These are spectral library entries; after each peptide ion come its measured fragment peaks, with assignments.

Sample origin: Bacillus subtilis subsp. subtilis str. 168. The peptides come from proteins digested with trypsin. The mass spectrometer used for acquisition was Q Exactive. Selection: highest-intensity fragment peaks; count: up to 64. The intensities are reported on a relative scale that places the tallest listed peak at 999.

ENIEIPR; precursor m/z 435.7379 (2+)
(102.055,144) <a1>
(103.054,59)
(110.072,432)
(110.431,53)
(120.081,999)
(128.209,60)
(129.102,519)
(130.086,171)
(136.076,204)
(147.112,311)
(172.071,69)
(175.118,226) <y1>
(179.881,71)
(219.149,216)
(224.039,87)
(225.898,68)
(226.036,252)
(226.081,267) <b2-H2O>
(244.093,184) <b2>
(255.144,175) <y2-NH3>
(259.037,66)
(272.171,783) <y2>
(294.143,342)
(305.023,103)
(385.256,440) <y3>
(393.021,76)
(429.945,64)
(468.213,59)
(496.288,113) <y4-H2O>
(514.297,397) <y4>
(611.327,74)
(627.384,160) <y5>
Match confidence: very high, 99%